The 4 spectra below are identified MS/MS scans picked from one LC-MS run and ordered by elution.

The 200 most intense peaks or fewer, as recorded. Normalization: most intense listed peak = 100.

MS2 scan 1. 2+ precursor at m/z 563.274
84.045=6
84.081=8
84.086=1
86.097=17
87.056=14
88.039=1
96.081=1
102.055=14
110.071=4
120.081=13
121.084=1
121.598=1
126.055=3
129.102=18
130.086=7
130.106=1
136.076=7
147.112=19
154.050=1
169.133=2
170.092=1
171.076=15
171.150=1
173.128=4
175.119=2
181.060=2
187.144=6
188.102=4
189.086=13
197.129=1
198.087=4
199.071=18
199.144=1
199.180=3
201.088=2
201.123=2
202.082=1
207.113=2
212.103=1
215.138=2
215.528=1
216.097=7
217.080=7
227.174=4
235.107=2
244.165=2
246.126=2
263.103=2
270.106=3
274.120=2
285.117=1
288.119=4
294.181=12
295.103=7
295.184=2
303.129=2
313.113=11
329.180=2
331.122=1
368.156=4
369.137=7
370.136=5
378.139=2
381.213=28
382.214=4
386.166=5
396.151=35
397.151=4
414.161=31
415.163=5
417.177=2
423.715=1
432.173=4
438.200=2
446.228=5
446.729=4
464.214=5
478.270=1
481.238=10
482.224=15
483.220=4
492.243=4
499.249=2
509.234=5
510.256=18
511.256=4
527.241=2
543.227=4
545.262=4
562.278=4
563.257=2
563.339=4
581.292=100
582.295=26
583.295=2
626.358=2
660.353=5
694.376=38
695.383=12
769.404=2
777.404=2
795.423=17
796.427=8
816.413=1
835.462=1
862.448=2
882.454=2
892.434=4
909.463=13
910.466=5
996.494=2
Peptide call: ESNTIAESFK
Estimated confidence: 99%
Lower-ranked matches: -
What each peak is: 84.05 (imm(E-H2O)) | 84.08 (imm(K-NH3)) | 86.10 (imm(L/I)) | 87.06 (imm(N)) | 102.06 (a1+) | 120.08 (imm(F)) | 121.08 (imm(F) isotope) | 129.10 (y1-H2O+) | 130.09 (y1-NH3+) | 130.11 (y1-H2O+ isotope) | 147.11 (y1+) | 187.14 (internal TI-CO) | 188.10 (internal NT-CO) | 189.09 (a2+) | 197.13 (internal TI-H2O) | 198.09 (internal NT-H2O) | 199.07 (b2-H2O+) | 201.09 (internal AE) | 202.08 (internal SN) | 207.11 (internal SF-CO) | 215.14 (internal TI) | 216.10 (internal NT) | 217.08 (b2+) | 235.11 (internal SF) | 270.11 (internal AES-H2O) | 288.12 (internal AES) | 294.18 (y2+) | 295.18 (y2+ isotope) | 303.13 (a3+) | 313.11 (b3-H2O+) | 329.18 (internal NTI) | 331.12 (b3+) | 381.21 (y3+) | 382.21 (y3+ isotope) | 414.16 (b4-H2O+) | 415.16 (b4-H2O+ isotope) | 432.17 (b4+) | 446.23 (y8-H2O++) | 446.73 (y8-H2O++ isotope) | 492.24 (y4-H2O+) | 510.26 (y4+) | 511.26 (y4+ isotope) | 527.24 (b5-H2O+) | 545.26 (b5+) | 581.29 (y5+) | 582.30 (y5+ isotope) | 583.30 (y5+ 2nd isotope) | 694.38 (y6+) | 695.38 (y6+ isotope) | 777.40 (y7-H2O+) | 795.42 (y7+) | 796.43 (y7+ isotope) | 892.43 (y8-NH3+) | 909.46 (y8+) | 910.47 (y8+ isotope) | 996.49 (y9+)

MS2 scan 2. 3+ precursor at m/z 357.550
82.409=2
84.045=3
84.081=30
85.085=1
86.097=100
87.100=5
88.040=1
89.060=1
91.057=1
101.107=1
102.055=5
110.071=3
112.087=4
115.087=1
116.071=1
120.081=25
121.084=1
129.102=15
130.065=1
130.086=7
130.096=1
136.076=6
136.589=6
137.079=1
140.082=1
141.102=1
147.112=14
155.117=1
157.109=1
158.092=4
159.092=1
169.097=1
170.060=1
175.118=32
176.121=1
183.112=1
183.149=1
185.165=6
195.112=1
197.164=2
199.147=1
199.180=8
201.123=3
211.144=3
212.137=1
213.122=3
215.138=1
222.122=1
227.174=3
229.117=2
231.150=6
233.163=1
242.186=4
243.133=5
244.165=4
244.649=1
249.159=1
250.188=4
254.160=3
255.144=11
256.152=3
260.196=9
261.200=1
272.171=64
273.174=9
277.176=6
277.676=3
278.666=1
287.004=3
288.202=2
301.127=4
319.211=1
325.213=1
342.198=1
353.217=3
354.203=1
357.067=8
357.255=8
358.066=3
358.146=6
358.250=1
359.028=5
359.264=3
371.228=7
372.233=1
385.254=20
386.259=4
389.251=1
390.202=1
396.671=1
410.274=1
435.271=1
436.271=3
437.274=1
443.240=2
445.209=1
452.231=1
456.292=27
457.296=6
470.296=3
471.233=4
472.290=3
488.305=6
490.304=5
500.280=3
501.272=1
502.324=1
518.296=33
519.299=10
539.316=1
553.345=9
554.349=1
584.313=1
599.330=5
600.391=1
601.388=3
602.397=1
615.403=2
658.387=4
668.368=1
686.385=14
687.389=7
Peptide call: KLEFPAIPR
Estimated confidence: 99%
Lower-ranked matches: -
What each peak is: 84.05 (imm(E-H2O)) | 84.08 (imm(K-NH3)) | 85.09 (imm(K-NH3) isotope) | 86.10 (imm(L/I)) | 87.10 (imm(L/I) isotope) | 101.11 (a1+) | 102.06 (imm(E)) | 112.09 (imm(R-NH3)) | 120.08 (imm(F)) | 121.08 (imm(F) isotope) | 136.59 (y2++) | 141.10 (internal PA-CO) | 157.11 (y1-H2O+) | 158.09 (y1-NH3+) | 169.10 (internal PA) | 175.12 (y1+) | 176.12 (y1+ isotope) | 183.15 (internal IP-CO) | 211.14 (internal IP) | 215.14 (internal LE-CO) | 242.19 (b2+) | 243.13 (internal LE) | 254.16 (y2-H2O+) | 255.14 (y2-NH3+) | 272.17 (y2+) | 273.17 (y2+ isotope) | 277.18 (y5++) | 277.68 (y5++ isotope) | 342.20 (y6-NH3++) | 353.22 (b3-H2O+) | 354.20 (b3-NH3+) | 371.23 (b3+) | 372.23 (b3+ isotope) | 385.25 (y3+) | 386.26 (y3+ isotope) | 390.20 (internal LEF) | 445.21 (internal EFPA) | 456.29 (y4+) | 457.30 (y4+ isotope) | 490.30 (a4+) | 501.27 (b4-NH3+) | 518.30 (b4+) | 519.30 (b4+ isotope) | 553.35 (y5+) | 554.35 (y5+ isotope) | 658.39 (a6+) | 686.39 (b6+) | 687.39 (b6+ isotope)

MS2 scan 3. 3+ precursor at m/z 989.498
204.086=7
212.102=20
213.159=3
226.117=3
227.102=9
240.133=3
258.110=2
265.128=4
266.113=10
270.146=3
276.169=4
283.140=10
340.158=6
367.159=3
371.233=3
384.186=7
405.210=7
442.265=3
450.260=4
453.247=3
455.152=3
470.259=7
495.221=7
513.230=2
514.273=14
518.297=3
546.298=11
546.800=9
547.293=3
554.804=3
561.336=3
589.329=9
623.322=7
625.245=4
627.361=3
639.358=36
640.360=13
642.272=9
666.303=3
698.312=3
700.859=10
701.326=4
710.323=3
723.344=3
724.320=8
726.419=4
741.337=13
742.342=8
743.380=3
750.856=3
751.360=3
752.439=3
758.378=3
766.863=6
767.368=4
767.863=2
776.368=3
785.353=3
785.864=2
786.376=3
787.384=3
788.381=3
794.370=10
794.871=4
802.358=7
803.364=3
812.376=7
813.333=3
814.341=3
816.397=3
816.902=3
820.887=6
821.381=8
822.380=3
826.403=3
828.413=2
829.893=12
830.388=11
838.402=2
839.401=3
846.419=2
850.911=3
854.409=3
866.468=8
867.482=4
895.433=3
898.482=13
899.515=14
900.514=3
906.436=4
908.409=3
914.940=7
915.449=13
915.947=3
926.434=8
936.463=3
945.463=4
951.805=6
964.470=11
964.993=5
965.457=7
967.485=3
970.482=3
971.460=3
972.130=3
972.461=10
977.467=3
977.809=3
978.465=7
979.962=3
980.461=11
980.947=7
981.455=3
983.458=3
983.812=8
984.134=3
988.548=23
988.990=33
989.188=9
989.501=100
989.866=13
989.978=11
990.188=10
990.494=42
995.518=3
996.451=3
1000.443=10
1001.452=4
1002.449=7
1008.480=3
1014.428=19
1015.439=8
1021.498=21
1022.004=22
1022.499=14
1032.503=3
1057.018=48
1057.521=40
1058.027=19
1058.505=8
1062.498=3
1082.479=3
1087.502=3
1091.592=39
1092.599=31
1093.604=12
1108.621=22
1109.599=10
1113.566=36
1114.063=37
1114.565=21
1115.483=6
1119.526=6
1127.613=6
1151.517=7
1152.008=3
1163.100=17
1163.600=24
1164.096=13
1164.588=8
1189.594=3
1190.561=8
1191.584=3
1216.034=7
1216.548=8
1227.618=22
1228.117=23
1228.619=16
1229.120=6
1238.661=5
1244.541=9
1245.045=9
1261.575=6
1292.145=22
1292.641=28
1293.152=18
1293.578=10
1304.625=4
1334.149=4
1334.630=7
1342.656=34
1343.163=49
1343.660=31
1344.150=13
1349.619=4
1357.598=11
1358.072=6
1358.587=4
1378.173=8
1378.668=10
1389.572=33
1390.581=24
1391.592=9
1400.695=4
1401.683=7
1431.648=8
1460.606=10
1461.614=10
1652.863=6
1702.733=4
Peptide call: NPATEEVIANVQQGDASDIDQAVQAARR
Estimated confidence: 90%
Lower-ranked matches: -
What each peak is: 212.10 (b2+) | 265.13 (b3-H2O+) | 266.11 (b3-NH3+) | 270.15 (internal PAT) | 283.14 (b3+) | 367.16 (b4-NH3+) | 384.19 (b4+) | 450.26 (y8++) | 495.22 (b5-H2O+) | 513.23 (b5+) | 625.25 (b6-NH3+) | 642.27 (b6+) | 700.86 (y13++) | 724.32 (b7-NH3+) | 741.34 (b7+) | 742.34 (b7+ isotope) | 758.38 (y14++) | 850.91 (y16++) | 854.41 (b8+) | 899.52 (y8+) | 900.51 (y8+ isotope) | 906.44 (y17-NH3++) | 914.94 (y17++) | 915.45 (y17++ isotope) | 915.95 (y17++ 2nd isotope) | 964.47 (y18++) | 983.81 (precursor-NH3+++) | 1021.50 (y19++) | 1022.00 (y19++ isotope) | 1022.50 (y19++ 2nd isotope) | 1057.02 (y20++) | 1057.52 (y20++ isotope) | 1058.03 (y20++ 2nd isotope) | 1109.60 (y10-H2O+) | 1113.57 (y21++) | 1114.06 (y21++ isotope) | 1114.57 (y21++ 2nd isotope) | 1127.61 (y10+) | 1163.10 (y22++) | 1163.60 (y22++ isotope) | 1164.10 (y22++ 2nd isotope) | 1227.62 (y23++) | 1228.12 (y23++ isotope) | 1228.62 (y23++ 2nd isotope) | 1229.12 (y23++ 3rd isotope) | 1292.15 (y24++) | 1292.64 (y24++ isotope) | 1293.15 (y24++ 2nd isotope) | 1334.15 (y25-NH3++) | 1342.66 (y25++) | 1343.16 (y25++ isotope) | 1343.66 (y25++ 2nd isotope) | 1378.17 (y26++) | 1378.67 (y26++ isotope) | 1400.70 (y13+)

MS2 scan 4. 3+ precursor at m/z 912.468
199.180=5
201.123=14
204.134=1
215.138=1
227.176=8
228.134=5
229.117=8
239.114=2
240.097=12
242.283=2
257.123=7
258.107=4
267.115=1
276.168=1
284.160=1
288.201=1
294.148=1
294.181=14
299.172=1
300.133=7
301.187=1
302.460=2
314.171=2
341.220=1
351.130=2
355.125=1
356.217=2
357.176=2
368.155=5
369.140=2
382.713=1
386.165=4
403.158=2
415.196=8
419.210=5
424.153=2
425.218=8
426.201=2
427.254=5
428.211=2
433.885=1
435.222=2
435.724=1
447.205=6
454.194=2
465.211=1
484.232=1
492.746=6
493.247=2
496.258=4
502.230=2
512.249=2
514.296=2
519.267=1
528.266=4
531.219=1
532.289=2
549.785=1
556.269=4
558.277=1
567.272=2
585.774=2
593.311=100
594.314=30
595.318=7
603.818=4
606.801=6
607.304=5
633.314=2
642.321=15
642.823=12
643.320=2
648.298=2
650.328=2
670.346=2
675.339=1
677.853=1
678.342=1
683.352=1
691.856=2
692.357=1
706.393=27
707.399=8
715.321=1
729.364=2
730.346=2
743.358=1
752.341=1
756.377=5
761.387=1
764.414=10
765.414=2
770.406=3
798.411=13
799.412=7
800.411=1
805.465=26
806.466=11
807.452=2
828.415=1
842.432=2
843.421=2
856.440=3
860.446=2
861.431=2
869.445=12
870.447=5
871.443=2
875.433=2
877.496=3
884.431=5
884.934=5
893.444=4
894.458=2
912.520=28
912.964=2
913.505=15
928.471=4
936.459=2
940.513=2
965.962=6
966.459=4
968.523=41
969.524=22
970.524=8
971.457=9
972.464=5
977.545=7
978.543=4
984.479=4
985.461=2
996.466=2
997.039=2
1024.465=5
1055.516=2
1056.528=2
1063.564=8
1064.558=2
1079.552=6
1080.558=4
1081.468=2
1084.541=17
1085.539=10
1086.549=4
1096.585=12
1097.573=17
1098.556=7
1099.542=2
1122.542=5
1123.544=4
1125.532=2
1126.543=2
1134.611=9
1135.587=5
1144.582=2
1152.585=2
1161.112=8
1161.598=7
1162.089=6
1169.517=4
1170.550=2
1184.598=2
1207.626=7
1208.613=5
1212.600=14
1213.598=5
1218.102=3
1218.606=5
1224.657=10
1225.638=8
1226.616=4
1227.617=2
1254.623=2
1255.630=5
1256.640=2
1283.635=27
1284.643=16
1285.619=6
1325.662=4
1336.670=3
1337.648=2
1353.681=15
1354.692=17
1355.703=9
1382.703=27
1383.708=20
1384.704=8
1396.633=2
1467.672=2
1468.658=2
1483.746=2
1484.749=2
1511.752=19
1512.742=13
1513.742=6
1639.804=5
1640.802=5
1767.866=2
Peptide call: DIWPSRSEIQAVEQQYVIPAMFK
Estimated confidence: 99%
Lower-ranked matches: -
What each peak is: 201.12 (a2+) | 229.12 (b2+) | 240.10 (internal EQ-H2O) | 257.12 (internal QQ) | 258.11 (internal EQ) | 276.17 (y2-H2O+) | 294.18 (y2+) | 299.17 (internal QAV) | 357.18 (internal VEQ) | 368.16 (internal EQQ-H2O) | 386.17 (internal EQQ) | 415.20 (b3+) | 425.22 (y3+) | 428.21 (internal QAVE) | 447.21 (internal PAMF) | 496.26 (y4+) | 512.25 (b4+) | 593.31 (y5+) | 594.31 (y5+ isotope) | 595.32 (y5+ 2nd isotope) | 606.80 (b10++) | 607.30 (b10++ isotope) | 633.31 (b11-H2O++) | 642.32 (b11++) | 642.82 (b11++ isotope) | 643.32 (b11++ 2nd isotope) | 670.35 (internal PSRSEI) | 691.86 (b12++) | 692.36 (b12++ isotope) | 706.39 (y6+) | 707.40 (y6+ isotope) | 756.38 (b13++) | 805.47 (y7+) | 806.47 (y7+ isotope) | 875.43 (b15-H2O++) | 884.43 (b15++) | 884.93 (b15++ isotope) | 965.96 (b16++) | 966.46 (b16++ isotope) | 968.52 (y8+) | 969.52 (y8+ isotope) | 970.52 (y8+ 2nd isotope) | 971.46 (b8+) | 972.46 (b8+ isotope) | 1079.55 (y9-NH3+) | 1080.56 (y9-NH3+ isotope) | 1084.54 (b9+) | 1085.54 (b9+ isotope) | 1086.55 (b9+ 2nd isotope) | 1096.59 (y9+) | 1152.59 (y20-NH3++) | 1184.60 (a10+) | 1207.63 (y10-NH3+) | 1212.60 (b10+) | 1213.60 (b10+ isotope) | 1283.64 (b11+) | 1284.64 (b11+ isotope) | 1353.68 (y11+) | 1354.69 (y11+ isotope) | 1355.70 (y11+ 2nd isotope) | 1382.70 (b12+) | 1383.71 (b12+ isotope) | 1384.70 (b12+ 2nd isotope) | 1483.75 (a13+) | 1484.75 (a13+ isotope) | 1511.75 (b13+) | 1639.80 (b14+) | 1640.80 (b14+ isotope) | 1767.87 (b15+)

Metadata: The analysed material came from Nasonia vitripennis. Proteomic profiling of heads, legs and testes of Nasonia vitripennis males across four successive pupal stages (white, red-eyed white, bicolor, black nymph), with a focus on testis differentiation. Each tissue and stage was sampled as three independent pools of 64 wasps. Protein cleavage by trypsin. Data were collected on Q Exactive HF.